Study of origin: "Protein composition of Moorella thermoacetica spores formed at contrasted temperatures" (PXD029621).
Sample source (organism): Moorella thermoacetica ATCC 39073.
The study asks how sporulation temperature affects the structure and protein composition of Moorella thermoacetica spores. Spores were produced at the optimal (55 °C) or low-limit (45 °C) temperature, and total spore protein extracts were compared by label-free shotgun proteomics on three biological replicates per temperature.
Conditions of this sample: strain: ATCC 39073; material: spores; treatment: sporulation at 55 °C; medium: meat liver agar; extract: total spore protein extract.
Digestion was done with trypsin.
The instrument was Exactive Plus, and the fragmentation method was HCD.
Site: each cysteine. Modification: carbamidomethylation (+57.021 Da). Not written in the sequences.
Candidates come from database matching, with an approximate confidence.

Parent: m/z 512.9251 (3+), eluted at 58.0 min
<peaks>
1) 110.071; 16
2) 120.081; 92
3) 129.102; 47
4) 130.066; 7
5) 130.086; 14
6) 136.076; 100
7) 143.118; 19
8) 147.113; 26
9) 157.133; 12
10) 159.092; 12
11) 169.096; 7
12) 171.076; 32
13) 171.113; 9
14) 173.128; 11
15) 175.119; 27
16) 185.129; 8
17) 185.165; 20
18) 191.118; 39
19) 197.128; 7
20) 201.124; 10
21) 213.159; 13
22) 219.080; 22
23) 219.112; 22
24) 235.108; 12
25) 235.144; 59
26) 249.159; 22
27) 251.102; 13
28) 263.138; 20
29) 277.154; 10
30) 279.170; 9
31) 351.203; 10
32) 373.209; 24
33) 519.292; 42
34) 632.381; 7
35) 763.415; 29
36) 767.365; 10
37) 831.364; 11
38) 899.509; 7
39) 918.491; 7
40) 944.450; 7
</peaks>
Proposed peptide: DMDYLGIKIDPEK (prob. 90%)
PTMs: none
Precursor mass error: -0.4 ppm
Bond coverage: 3 of 12
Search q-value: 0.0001
Organism: Moorella thermoacetica
Residues whose order the peaks leave open: D1-L5, G6-D10, P11-E12
Fragment annotation:
147.11	y1
373.21	y3
899.51	y8
129.10	y1-18
130.09	y1-17
130.07	y2-17(2+)
219.08	a2
136.08	Imm-Y
Probable second peptide in the scan: YVMLPAFGK (2+), giving b2 263.14, y3 351.20, y5 519.29, y6 632.38, y7 763.42